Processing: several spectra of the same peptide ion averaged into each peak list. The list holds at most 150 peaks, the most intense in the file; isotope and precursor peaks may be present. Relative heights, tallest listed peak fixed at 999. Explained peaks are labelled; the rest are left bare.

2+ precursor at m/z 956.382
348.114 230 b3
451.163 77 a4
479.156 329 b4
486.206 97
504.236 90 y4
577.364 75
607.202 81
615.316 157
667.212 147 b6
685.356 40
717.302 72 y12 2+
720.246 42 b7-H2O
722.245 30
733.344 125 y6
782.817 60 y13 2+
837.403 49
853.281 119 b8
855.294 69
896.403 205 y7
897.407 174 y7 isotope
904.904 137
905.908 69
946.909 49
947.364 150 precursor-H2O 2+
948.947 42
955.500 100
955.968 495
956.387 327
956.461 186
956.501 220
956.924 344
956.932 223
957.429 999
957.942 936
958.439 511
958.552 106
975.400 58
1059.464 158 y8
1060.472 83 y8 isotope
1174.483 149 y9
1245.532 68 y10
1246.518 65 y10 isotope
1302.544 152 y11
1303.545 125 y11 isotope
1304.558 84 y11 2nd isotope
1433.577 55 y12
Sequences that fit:
* DTMMMGADYYQTEAER 99%
Molecular formula: C78H118N20O30S3
Order taken from the database: D1-M3, Q11-T12, E13-R16

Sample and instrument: The sample was obtained from Zea mays. Fragmented by CID.